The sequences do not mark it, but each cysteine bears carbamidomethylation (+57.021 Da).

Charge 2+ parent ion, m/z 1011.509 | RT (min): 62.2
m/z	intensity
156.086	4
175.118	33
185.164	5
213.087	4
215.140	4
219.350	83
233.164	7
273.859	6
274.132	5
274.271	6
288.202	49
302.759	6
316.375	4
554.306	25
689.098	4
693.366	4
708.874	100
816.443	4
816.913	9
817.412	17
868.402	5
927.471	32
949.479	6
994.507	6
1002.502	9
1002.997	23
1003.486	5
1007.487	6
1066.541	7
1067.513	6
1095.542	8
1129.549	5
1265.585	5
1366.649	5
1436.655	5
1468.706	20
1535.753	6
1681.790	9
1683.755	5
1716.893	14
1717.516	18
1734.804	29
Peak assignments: 175.12: y1 +R, 288.20: y2 +I, 554.31: y4 +HE, 927.47: y7 +PFE, 708.87: y11^2+, 816.91: y13^2+ +TD, 1095.54: b9, 1468.71: b12 +PFE, 1734.80: b14 +HE, 1066.54: y8-NH3, 233.16: a2, 1002.50: p-H2O^2+, 1003.00: p-NH3^2+
Candidate: LFETDGYLRPFEHEIR
Match confidence: good
Formula: C93H136N24O27
Calculated mass: 2021.0007 Da
Explained intensity: 57%
Bond coverage: 6 of 15
Residues the ladder does not order: L1-E3, T4-D5, G6-R9, P10-E12, H13-E14

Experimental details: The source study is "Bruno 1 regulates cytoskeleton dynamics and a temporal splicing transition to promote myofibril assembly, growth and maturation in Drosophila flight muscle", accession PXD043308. The sample is from Drosophila melanogaster. Dissected flight muscle (30 flies per sample) processed with iST kit (trypsin); peptides separated on 25 cm C18 nanoLC column, 100 min gradient; Q Exactive HF, data-dependent top-10 acquisition, label-free. Sample conditions: material: flight muscle. Proteins were cut into peptides with trypsin. Fragmentation was carried out by HCD, with Q Exactive HF as the instrument.